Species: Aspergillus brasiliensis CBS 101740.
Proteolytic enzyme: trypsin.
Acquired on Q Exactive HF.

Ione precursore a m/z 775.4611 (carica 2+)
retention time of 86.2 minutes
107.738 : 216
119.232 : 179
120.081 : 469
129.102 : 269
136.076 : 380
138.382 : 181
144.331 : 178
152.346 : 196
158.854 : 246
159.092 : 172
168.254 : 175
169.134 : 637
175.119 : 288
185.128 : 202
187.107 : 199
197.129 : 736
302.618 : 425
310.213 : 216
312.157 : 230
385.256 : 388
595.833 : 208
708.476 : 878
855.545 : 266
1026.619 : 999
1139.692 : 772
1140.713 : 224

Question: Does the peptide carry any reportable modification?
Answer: No modifications to list.

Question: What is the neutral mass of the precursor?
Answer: 1548.908 Da, found by subtracting 1.00728 from the m/z and multiplying the difference by 2.

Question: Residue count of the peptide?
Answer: A total of 14 residues.

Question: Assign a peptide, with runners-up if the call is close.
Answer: DVPVIGNFPILPLR
Match confidence: 99%
Runners-up: n/a

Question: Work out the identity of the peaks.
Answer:
175.12 y1
385.26 y3
708.48 y6
855.55 y7
1026.62 y9
1139.69 y10
312.16 b3
187.11 a2
169.13 int VP-CO
197.13 int VP
310.21 int PVI
120.08 imm F

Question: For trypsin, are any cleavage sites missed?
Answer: Missed sites: 0.

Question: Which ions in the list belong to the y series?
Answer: y1, y3, y6, y7, y9 and y10.

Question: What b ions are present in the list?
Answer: b3.

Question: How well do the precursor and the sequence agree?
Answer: We calculate m/z 775.4587, so the error is +3.1 ppm.